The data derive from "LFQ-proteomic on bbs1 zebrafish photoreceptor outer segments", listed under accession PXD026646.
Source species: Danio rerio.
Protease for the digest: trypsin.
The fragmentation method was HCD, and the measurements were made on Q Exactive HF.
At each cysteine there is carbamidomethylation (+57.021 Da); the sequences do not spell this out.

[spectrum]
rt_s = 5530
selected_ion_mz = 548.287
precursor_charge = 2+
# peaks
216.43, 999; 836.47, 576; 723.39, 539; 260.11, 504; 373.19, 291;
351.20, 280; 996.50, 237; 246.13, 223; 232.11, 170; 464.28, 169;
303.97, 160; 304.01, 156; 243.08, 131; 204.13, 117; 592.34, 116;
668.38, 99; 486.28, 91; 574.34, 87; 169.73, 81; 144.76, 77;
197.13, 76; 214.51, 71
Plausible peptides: {"VCIMQLFGK": "99%"}
Modified residues: only the fixed ones; Chemical formula: C49H82N12O12S2; Matched intensity: 57%; Neutral mass: 1094.559 Da; Residues the ladder does not order: G8-K9
Peak identities: y2 = 204.13, y3 = 351.20, y4 = 464.28, y5 = 592.34, y6 = 723.39, y7 = 836.47, y8 = 996.50, b2 = 260.11, b3 = 373.19, a2 = 232.11